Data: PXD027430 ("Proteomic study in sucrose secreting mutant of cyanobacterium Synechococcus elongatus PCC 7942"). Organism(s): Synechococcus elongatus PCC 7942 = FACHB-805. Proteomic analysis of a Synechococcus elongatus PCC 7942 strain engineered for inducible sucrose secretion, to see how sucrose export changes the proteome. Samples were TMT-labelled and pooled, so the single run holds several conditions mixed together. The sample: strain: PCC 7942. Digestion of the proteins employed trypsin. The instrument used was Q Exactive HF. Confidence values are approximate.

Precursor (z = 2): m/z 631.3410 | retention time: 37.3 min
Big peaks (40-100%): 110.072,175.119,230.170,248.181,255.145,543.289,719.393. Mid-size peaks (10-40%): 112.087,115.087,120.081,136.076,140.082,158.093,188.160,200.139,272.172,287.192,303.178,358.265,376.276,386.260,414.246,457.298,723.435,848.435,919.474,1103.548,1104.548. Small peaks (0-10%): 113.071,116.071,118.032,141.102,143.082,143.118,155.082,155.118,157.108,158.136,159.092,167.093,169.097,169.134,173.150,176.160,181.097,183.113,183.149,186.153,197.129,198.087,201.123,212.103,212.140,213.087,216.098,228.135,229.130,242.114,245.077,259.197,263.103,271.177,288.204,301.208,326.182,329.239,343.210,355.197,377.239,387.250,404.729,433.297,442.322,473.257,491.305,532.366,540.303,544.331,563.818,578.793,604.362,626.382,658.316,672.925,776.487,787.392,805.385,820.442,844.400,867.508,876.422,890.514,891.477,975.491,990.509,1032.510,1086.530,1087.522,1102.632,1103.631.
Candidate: (+229.16)-GVAFDEAAPR (almost certain, 99%)
Molecular formula: C53[13C]4H89N14[15N]O17 | Taxon: Synechococcus elongatus | Measured neutral mass: 1260.667 Da | Stretches of unproven order: none
Fragment ions:
112.087 immonium R-NH3
120.081 immonium F
157.108 y1-H2O
158.093 y1-NH3
175.119 y1
230.170 intact tag
255.145 y2-NH3
259.197 a1
272.172 y2
287.192 b1
326.182 y3-NH3
343.210 y3
358.265 a2
386.260 b2
414.246 y4
457.298 b3
543.289 y5
604.362 b4
658.316 y6
719.393 b5
805.385 y7
820.442 a6
848.435 b6
876.422 y8
891.477 a7
919.474 b7
975.491 y9
990.509 b8